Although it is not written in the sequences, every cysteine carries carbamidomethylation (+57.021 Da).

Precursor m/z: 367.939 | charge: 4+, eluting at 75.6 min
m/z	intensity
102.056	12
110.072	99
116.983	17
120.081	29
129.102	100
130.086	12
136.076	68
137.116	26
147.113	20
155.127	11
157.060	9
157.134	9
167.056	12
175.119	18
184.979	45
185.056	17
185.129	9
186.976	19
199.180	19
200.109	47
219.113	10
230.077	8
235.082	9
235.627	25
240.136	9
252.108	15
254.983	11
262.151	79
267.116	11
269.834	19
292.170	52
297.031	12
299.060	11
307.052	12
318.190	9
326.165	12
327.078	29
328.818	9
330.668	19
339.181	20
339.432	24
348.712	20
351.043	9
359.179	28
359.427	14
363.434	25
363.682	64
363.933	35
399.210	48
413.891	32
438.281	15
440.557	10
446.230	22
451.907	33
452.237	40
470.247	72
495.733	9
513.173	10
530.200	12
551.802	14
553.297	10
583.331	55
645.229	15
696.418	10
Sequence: N[Deamidated]NHYDKILAHSR [50%]; alternatively NN[Deamidated]HYDKILAHSR [50%]
The peaks do not settle the modification site.
Protein match: Periostin (POSTN, Q15063) | Precursor neutral mass: 1467.727 Da
Ions assigned under the best match:
102.056	12	unknown
110.072	99	imm H
116.983	17	unknown
120.081	29	unknown
129.102	100	unknown
130.086	12	unknown
136.076	68	imm Y
137.116	26	unknown
147.113	20	unknown
155.127	11	unknown
157.060	9	unknown
157.134	9	int LA-CO
167.056	12	unknown
175.119	18	y1
184.979	45	unknown
185.056	17	unknown
185.129	9	int LA
186.976	19	unknown
199.180	19	unknown
200.109	47	y3²⁺
219.113	10	unknown
230.077	8	b2
235.082	9	unknown
235.627	25	y4²⁺
240.136	9	unknown
252.108	15	int NH
254.983	11	unknown
262.151	79	y2
267.116	11	unknown
269.834	19	unknown
292.170	52	y5²⁺
297.031	12	unknown
299.060	11	unknown
307.052	12	unknown
318.190	9	unknown
326.165	12	unknown
327.078	29	unknown
328.818	9	unknown
330.668	19	unknown
339.181	20	y11⁴⁺
339.432	24	y11⁴⁺ isotope
348.712	20	y6²⁺
351.043	9	unknown
359.179	28	unknown
359.427	14	unknown
363.434	25	prec-H2O⁴⁺
363.682	64	prec-NH3⁴⁺
363.933	35	prec-NH3⁴⁺ isotope
399.210	48	y3
413.891	32	y10³⁺
438.281	15	unknown
440.557	10	unknown
446.230	22	unknown
451.907	33	y11³⁺
452.237	40	y4-H2O
470.247	72	y4
495.733	9	unknown
513.173	10	b4-NH3
530.200	12	b4
551.802	14	y9²⁺
553.297	10	unknown
583.331	55	y5
645.229	15	b5
696.418	10	y6

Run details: Origin (species): Homo sapiens. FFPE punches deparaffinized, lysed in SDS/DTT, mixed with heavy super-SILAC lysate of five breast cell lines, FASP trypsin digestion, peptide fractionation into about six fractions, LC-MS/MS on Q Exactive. Sample conditions: material: breast tumour tissue (FFPE) spiked with super-SILAC mix. Fragmentation mode: HCD.